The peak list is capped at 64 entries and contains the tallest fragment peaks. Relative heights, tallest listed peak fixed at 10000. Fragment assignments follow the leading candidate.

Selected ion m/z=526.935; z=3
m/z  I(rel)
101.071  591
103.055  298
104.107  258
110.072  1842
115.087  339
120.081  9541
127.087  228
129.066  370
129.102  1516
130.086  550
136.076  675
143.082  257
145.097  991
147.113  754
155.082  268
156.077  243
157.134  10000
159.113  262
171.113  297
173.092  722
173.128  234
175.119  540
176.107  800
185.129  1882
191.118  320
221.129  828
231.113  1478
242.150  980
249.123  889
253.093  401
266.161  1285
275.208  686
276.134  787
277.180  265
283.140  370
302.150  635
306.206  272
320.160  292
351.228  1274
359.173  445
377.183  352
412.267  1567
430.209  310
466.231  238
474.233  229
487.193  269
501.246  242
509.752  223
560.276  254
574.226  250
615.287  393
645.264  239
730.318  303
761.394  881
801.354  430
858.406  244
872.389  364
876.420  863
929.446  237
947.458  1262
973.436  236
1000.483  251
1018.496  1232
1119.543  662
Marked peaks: 147.113 y1 +K, 275.208 y2 +K, 412.267 y3 +H, 761.394 y6 +SFD, 876.420 y7 +D, 947.458 y8 +A, 474.233 y8++, 1018.496 y9 +A, 509.752 y9++, 1119.543 y10 +T, 560.276 y10++, 185.129 b2 +AI, 242.150 b3 +G, 129.102 y1-H2O, 130.086 y1-NH3, 858.406 y7-H2O, 929.446 y8-H2O, 1000.483 y9-H2O, 157.134 a2, 101.071 int GA-CO, 115.087 int AA-CO, 129.066 int GA, 143.082 int AA, 145.097 int TA-CO, 155.082 int TA-H2O, 171.113 int IG, 173.092 int TA, 221.129 int FT-CO, 231.113 int FT-H2O, 249.123 int FT, 253.093 int DH, 266.161 int HK, 276.134 int GAF, 302.150 int AFT-H2O, 320.160 int AFT, 377.183 int GAFT, 487.193 int SFDH, 110.072 imm H, 120.081 imm F
Candidates, best first: {"AIGAFTAADSFDHKK": 0.99}
Modified residues: none; Intensity explained: 83%; Bonds covered: 10 of 14; Protein match: Parvalbumin alpha (Pvalb, P02625); Organism: Rattus norvegicus; Order taken from the database: A1-I2, A4-F5, S10-D12

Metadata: Sample origin: Rattus norvegicus. Sample details: method: nanoLC-MS/MS, data-dependent acquisition, label-free. Proteins were subjected to digestion with trypsin.